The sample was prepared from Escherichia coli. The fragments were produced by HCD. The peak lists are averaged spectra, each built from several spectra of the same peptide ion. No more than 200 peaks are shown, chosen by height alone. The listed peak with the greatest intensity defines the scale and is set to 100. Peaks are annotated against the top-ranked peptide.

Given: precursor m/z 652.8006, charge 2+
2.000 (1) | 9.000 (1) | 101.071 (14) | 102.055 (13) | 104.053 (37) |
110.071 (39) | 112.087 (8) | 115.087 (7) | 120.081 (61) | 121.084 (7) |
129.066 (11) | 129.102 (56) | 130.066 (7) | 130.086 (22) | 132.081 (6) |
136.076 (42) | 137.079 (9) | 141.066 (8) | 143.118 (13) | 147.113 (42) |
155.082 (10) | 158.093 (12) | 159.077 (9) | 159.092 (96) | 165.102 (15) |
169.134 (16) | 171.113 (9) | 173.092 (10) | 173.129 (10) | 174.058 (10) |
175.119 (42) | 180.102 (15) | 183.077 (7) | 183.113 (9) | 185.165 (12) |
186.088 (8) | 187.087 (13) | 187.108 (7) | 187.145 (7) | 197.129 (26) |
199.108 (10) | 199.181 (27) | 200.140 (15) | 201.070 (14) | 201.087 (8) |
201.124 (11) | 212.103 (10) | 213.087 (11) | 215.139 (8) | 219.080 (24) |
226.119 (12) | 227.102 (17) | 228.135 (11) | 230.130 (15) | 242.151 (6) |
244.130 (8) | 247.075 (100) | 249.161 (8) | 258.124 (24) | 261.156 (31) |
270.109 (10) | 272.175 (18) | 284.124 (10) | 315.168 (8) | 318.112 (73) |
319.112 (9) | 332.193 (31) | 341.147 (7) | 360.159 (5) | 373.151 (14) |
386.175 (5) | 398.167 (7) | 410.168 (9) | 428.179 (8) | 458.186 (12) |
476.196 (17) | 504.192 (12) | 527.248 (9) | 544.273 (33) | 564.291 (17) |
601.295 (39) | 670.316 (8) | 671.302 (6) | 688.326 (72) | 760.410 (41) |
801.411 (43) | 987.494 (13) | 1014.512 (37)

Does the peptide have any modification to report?
Yes, the following: deamidation on N9.

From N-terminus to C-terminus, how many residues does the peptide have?
12 residues.

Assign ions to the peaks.
104.053 Imm-M, 129.102 y1-H2O, 130.086 y1-NH3, 147.113 y1, 155.082 internal GP, 158.093 internal AN-CO, 159.092 Imm-W, 173.129 internal LS-CO, 183.113 internal LS-H2O, 186.088 internal AN, 201.124 internal LS, 213.087 internal PN[Deamidated], 219.080 a2, 230.130 internal AW-CO, 244.130 y2-NH3, 247.075 b2, 258.124 internal AW, 261.156 y2, 270.109 internal GPN[Deamidated], 284.124 internal PN[Deamidated]A, 315.168 y3-NH3, 318.112 b3, 319.112 b3 13C, 332.193 y3, 341.147 internal GPN[Deamidated]A, 373.151 internal DAW, 398.167 internal PN[Deamidated]AN, 476.196 a4, 504.192 b4, 527.248 y5-NH3, 544.273 y5, 601.295 y6, 670.316 y7-H2O, 671.302 y7-NH3, 688.326 y7, 801.411 y8, 987.494 y9

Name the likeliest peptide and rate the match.
MDAWLSGPN[Deamidated]ANK (prob. 0.98)

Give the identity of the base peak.
The m/z 247.075 peak is b2, meaning the first 2 residues (MD), charge 1+.